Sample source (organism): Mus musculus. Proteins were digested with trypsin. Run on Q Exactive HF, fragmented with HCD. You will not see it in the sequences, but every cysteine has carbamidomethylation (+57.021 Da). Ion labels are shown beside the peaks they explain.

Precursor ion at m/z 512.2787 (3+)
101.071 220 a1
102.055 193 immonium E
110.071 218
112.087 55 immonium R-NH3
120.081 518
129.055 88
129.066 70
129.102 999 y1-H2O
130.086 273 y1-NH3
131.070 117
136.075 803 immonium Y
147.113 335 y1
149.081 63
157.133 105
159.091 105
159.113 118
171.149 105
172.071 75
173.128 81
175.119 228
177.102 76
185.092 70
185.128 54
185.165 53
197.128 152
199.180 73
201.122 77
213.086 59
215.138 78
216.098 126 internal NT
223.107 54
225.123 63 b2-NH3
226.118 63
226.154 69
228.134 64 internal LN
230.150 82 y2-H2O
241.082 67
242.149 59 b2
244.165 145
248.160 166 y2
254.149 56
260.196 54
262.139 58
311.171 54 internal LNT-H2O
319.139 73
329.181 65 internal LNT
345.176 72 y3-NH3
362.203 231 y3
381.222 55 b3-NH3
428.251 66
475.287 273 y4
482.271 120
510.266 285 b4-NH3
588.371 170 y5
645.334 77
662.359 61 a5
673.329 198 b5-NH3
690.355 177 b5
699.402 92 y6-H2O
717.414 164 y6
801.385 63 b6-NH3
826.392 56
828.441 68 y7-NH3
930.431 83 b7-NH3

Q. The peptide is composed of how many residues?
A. Number of residues: 12.

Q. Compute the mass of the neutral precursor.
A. Multiplying (m/z − 1.00728) by 3 gives a neutral mass of 1533.814 Da.

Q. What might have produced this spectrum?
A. QLREYQELLNTK
Certainty: confident